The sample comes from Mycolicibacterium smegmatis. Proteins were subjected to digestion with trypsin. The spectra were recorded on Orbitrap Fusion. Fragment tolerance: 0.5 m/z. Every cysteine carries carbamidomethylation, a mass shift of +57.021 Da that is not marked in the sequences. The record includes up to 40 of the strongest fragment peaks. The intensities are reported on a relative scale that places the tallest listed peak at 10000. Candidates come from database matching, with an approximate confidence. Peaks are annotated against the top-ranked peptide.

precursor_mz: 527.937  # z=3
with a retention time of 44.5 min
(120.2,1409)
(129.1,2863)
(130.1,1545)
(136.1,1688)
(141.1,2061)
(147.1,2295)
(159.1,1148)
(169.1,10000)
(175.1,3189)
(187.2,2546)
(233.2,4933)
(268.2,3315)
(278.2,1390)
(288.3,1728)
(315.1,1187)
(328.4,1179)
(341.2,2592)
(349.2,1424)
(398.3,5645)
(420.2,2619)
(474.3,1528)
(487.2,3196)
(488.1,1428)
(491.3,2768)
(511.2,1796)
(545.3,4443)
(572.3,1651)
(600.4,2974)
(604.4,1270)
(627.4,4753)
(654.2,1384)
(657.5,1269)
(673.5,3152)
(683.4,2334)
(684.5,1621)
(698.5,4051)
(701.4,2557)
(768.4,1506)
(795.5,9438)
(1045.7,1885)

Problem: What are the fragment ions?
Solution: 341.2 (y3 +HAN) | 654.2 (y6 +EAL) | 768.4 (y7 +N) | 627.4 (y12++) | 487.2 (b5) | 600.4 (b6 +I) | 701.4 (b7 +T) | 683.4 (b7-H2O) | 129.1 (a1) | 572.3 (a6) | 488.1 (b5 isotope)

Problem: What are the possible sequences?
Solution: RDGTGITLNEALHAN
Chance of being right: 0.99

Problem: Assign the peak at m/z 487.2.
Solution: mz=487.2; ion=b5; description=the first 5 residues (RDGTG), charge 1+

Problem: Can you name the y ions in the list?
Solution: y3, y6, y7 and y12.

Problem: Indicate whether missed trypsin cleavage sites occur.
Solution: 1 in total, after R1.

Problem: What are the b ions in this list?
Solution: b5, b6 and b7.